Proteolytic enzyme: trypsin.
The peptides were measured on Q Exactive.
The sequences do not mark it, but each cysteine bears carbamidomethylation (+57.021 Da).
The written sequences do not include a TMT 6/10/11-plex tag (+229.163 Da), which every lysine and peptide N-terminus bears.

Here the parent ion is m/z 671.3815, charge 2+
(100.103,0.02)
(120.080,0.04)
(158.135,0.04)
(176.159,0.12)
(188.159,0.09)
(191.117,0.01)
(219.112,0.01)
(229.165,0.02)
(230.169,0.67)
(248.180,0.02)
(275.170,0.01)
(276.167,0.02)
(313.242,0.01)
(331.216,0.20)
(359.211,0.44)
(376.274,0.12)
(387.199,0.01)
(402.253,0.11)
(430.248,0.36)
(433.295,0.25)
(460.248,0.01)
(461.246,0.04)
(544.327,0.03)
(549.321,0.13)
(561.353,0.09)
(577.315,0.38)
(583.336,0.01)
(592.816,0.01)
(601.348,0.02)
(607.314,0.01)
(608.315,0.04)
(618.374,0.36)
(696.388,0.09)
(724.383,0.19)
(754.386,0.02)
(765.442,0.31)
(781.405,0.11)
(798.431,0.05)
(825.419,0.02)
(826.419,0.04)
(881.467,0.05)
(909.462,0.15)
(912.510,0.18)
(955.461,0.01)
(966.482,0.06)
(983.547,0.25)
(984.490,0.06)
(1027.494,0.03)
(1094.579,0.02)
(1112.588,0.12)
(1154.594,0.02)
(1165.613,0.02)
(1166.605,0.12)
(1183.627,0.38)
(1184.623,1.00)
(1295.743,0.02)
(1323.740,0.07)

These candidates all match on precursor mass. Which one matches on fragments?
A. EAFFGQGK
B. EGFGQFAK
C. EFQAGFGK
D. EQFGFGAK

A
Count of matched b and y ions: 14 for A, 4 for B, 6 for C and 4 for D.

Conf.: 0.99
Fragment annotation:
376.27  y1
433.30  y2
561.35  y3
618.37  y4
765.44  y5
912.51  y6
983.55  y7
359.21  b1
430.25  b2
577.32  b3
724.38  b4
781.41  b5
909.46  b6
966.48  b7
544.33  y3-NH3
601.35  y4-NH3
331.22  a1
402.25  a2
549.32  a3
696.39  a4
881.47  a6
191.12  internal-AF-CO
219.11  internal-AF
120.08  imm F
230.17  cleaved tag